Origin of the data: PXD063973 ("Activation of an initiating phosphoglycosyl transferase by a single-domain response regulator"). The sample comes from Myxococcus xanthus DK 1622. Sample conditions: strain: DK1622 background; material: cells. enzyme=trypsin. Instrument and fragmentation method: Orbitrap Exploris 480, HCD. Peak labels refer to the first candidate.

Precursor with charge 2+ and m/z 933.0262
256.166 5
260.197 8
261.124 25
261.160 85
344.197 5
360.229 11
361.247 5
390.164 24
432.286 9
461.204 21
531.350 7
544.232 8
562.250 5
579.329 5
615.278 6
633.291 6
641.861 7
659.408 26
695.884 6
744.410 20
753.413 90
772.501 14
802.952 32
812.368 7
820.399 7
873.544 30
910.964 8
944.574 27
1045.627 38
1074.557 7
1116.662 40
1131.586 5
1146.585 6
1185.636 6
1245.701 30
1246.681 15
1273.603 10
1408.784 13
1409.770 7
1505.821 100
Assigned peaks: y(2) 260.197; internal PY 261.124; b(2) 261.160; internal FVP 344.197; b(3) 360.229; y(3) 361.247; internal PYE 390.164; y(4) 432.286; internal PYEA 461.204; y(5) 531.350; internal PYEAT 562.250; internal PYEATA 633.291; y(7) 659.408; y(14)-18^2 695.884; y(15)-18^2 744.410; y(15)^2 753.413; y(8) 772.501; y(16)^2 802.952; y(9) 873.544; y(10) 944.574; y(11) 1045.627; y(12) 1116.662; y(13) 1245.701; y(14) 1408.784; y(15) 1505.821
Call: IFVPYEATATLGAVATLK
Posterior probability: 99%
Formula: C88H141N19O25
Precursor error: +1.7 ppm
Bonds covered: 14 of 17
Organism: Myxococcus xanthus
Neutral mass: 1864.038 Da
Order not fixed by the main ion series: I1-F2, G12-A13, L17-K18